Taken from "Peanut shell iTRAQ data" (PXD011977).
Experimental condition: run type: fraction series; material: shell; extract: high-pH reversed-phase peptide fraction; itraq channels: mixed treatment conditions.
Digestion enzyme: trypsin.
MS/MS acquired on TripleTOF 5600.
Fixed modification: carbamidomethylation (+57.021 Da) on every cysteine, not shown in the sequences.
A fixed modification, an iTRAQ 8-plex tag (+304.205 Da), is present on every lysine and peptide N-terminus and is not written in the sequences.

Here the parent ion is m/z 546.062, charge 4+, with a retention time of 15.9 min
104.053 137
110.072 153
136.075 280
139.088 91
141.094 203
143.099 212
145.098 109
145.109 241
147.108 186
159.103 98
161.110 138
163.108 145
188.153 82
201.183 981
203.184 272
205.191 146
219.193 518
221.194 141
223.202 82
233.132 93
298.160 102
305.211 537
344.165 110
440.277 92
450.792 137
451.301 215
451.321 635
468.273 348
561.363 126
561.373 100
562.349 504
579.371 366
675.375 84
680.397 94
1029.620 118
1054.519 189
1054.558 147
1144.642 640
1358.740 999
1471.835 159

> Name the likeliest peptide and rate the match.
YKEDVDLMQK (prob. 0.99)

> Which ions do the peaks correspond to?
104.053 = imm. M, 136.075 = imm. Y, 305.211 = intact tag, 440.277 = a1, 450.792 = b2^2+, 451.321 = y1, 468.273 = b1, 561.363 = y2-18, 562.349 = y2-17, 579.371 = y2, 1029.620 = b3, 1144.642 = b4, 1358.740 = b6, 1471.835 = b7

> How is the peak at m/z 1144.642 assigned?
The peak at m/z 1144.642 comes from b4, that is, the first 4 residues (YKED), charge 1+.

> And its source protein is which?
Beta-glucosidase (Ahy_B05g075276, A0A444Z0X0), residues 104 to 113.

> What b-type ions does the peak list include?
b1, b2, b3, b4, b6 and b7.